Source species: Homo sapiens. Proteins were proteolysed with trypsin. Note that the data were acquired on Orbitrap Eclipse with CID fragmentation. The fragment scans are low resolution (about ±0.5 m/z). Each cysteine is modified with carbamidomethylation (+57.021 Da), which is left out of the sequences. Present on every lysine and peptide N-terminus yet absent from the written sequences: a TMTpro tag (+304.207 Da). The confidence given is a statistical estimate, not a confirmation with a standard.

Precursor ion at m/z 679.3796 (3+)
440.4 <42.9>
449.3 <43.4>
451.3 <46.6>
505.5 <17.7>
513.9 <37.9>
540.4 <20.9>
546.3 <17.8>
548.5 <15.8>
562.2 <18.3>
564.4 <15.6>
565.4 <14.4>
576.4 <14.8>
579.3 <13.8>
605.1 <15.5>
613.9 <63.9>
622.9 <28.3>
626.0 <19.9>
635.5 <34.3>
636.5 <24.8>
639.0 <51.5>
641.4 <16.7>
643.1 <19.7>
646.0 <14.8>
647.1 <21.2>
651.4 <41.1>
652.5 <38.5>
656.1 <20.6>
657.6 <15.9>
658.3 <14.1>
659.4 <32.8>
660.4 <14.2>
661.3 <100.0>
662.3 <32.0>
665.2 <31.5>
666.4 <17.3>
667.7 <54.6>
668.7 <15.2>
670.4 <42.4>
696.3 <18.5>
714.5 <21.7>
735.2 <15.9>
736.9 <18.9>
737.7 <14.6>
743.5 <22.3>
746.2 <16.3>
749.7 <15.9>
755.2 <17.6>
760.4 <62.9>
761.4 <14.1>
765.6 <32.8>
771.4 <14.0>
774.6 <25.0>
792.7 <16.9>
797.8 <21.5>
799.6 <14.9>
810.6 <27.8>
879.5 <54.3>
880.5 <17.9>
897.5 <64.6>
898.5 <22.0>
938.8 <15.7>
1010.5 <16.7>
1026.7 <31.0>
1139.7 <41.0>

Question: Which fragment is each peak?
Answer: 546.3 -> y4; 659.4 -> y5 +L; 760.4 -> y6 +T; 897.5 -> y7 +H; 449.3 -> y7(2+); 1010.5 -> y8 +I; 579.3 -> y9(2+) +F; 749.7 -> y12(2+) +LIN; 765.6 -> b4; 879.5 -> b5 +N; 1026.7 -> b6 +F; 1139.7 -> b7 +I; 639.0 -> b8(2+) +H; 746.2 -> b10(2+) +TL; 810.6 -> b11(2+) +E; 641.4 -> y5-18; 660.4 -> y5 13C; 761.4 -> y6 13C; 880.5 -> b5 13C; 898.5 -> y7 13C

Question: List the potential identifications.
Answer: SFLINFIHTLENQR (0.99)

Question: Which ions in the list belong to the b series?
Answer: b4, b5, b6, b7, b8, b10 and b11.

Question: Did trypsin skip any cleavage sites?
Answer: Missed sites: 0.